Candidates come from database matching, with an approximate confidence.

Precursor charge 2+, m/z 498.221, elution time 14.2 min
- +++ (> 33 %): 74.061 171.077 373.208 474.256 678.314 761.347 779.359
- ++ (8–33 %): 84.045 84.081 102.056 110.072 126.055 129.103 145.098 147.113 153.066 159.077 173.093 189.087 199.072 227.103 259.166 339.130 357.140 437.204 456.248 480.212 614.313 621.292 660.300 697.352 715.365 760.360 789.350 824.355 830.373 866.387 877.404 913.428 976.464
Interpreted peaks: 147.113 is y1+, 373.208 is y3+, 474.256 is y4+, 621.292 is y5+, 678.314 is y6+, 779.359 is y7+, 866.387 is y8+, 129.103 is y1-H2O+, 456.248 is y4-H2O+, 614.313 is y6-CH4SO+, 660.300 is y6-H2O+, 715.365 is y7-CH4SO+, 761.347 is y7-H2O+, 199.072 is b2-H2O+, 357.140 is b4-H2O+, 102.056 is a1+, 189.087 is a2+, 159.077 is internal TG, 227.103 is internal PE, 74.061 is Imm-T, 84.045 is Imm-E-H2O, 84.081 is Imm-K-NH3
Potential peptides:
1) ESTGM(ox)TPEK [99%]
Molecular formula: C39H66N10O18S | Calculated monoisotopic mass: 994.4277 Da | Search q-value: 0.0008 | Protein: Melanocyte protein PMEL (PMEL, P40967) | Precursor neutral mass: 994.427 Da | Stretches of unproven order: P7-E8

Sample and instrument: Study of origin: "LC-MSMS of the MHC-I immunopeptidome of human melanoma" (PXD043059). Sample species: Homo sapiens. Experimental condition: extract: MHC class I immunoprecipitated peptides. A protease was not used on the sample before the peptides were measured. What were the spectra measured on? orbitrap.